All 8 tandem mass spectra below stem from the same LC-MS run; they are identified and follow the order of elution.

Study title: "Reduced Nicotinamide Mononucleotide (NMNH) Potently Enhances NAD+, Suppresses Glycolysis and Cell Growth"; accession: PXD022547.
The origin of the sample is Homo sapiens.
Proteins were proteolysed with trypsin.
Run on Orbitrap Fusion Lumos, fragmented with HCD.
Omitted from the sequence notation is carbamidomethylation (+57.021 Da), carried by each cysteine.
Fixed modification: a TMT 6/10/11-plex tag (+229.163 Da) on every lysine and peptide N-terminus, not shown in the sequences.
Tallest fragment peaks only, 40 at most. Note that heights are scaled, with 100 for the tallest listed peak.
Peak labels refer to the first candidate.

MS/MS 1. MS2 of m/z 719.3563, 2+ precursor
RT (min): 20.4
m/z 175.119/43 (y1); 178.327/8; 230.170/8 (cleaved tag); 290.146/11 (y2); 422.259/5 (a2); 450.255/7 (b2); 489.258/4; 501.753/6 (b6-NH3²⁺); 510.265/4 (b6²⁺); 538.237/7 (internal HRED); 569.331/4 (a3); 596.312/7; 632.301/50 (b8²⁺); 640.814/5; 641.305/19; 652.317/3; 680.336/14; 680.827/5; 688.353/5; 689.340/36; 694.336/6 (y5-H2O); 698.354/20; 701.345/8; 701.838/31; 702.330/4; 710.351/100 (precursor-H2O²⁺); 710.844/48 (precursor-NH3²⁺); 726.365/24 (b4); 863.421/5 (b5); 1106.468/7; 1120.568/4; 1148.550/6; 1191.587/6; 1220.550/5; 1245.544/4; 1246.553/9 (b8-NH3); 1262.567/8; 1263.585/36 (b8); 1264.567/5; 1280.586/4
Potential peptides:
  GYFEHREDR	0.99

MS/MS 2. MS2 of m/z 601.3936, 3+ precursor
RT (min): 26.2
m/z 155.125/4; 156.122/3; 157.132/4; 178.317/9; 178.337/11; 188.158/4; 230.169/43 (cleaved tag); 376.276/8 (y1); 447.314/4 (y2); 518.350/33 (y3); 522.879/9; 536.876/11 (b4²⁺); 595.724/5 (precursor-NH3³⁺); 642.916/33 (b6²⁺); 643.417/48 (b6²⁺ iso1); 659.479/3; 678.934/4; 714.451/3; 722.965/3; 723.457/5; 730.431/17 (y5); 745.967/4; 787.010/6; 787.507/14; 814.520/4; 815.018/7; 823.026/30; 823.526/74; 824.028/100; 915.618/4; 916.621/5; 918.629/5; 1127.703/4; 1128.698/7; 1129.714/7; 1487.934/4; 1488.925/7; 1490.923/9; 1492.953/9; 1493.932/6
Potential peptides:
  AKGKPDAAK	0.99

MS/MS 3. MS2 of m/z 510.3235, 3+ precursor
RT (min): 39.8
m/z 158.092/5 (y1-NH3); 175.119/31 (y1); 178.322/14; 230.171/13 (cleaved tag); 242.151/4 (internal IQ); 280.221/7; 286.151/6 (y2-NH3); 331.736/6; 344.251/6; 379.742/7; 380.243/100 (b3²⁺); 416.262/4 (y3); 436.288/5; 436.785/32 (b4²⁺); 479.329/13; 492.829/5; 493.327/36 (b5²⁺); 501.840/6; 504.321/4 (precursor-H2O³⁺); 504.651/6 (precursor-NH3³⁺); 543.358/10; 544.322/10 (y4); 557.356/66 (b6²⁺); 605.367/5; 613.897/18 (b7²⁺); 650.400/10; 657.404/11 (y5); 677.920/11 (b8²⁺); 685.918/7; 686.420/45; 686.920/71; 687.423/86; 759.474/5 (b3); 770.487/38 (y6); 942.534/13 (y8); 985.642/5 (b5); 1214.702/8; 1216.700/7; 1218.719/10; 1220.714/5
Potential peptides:
  KGDIIQLQR	0.99

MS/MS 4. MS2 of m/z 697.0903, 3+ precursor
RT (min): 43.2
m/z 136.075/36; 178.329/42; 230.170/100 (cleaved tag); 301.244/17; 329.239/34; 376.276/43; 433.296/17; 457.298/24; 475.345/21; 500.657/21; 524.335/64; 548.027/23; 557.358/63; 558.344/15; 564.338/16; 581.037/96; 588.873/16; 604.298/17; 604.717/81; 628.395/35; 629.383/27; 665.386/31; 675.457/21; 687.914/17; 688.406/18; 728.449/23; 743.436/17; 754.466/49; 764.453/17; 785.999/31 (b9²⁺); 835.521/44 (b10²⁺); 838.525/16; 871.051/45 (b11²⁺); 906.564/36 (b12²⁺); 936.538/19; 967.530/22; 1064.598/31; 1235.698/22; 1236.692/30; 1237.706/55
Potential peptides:
  KEAAQKVGAVAAATS	0.90
Probably mixed in: VQTAVTMGK, charge 2, m/z 696.92; its peaks: y1 376.276, y2 433.296, b2 457.298, b3 558.344, y3 564.338, b4 629.383, y4 665.386, b5 728.449, y5 764.453, y7 936.538, y8 1064.598

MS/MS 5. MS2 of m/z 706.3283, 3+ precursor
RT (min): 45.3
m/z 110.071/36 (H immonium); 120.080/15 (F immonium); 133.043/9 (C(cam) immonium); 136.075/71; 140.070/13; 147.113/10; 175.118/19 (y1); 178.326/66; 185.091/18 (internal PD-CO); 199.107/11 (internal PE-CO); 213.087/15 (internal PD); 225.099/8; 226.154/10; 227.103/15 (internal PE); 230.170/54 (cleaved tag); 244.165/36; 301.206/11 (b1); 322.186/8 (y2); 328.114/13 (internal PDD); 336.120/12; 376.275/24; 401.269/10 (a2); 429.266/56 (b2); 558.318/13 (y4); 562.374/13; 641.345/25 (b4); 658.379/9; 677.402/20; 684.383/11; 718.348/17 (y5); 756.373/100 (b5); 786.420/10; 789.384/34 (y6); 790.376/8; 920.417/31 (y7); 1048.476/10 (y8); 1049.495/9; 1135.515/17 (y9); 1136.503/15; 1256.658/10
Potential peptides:
  AQPDDPESQMACHVFR	0.99

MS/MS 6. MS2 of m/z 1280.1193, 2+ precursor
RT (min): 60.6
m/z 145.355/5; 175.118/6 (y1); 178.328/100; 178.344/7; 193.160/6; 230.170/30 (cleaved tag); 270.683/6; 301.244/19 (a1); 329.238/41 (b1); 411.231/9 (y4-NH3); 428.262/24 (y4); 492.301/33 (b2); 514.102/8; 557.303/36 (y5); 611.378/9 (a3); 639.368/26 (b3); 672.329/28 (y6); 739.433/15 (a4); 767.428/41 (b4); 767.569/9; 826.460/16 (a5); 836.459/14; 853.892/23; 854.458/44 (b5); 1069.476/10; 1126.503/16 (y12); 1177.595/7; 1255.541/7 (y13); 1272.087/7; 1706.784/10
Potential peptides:
  VYFQSPPGAAGEGPGGADDEGPVR	0.99

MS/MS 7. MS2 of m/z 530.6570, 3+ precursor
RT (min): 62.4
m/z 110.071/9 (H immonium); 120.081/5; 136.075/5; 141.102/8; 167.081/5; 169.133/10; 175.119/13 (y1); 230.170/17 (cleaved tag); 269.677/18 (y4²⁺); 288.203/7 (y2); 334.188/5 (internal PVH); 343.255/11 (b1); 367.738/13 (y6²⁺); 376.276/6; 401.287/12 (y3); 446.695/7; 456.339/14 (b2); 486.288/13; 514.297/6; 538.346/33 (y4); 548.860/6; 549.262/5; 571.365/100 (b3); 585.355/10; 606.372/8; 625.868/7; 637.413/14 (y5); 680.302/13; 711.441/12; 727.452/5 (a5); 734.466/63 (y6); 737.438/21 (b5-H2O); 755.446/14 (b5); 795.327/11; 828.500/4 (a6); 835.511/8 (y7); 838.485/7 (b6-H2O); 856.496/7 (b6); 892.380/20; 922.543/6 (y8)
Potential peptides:
  LLDPSTPVHILR	0.99

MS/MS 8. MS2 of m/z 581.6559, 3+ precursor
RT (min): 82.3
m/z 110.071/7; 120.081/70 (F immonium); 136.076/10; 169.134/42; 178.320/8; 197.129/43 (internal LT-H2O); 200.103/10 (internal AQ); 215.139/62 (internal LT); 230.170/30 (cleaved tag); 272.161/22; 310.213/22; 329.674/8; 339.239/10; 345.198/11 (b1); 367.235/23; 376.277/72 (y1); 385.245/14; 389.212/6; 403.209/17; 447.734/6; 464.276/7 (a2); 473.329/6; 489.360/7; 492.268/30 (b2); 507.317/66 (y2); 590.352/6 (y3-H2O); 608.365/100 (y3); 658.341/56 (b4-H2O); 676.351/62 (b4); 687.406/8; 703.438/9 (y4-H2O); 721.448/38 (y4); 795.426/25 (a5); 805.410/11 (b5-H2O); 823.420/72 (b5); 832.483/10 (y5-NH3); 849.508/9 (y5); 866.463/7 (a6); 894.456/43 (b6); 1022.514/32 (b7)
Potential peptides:
  DFPSFAQLTMK	0.99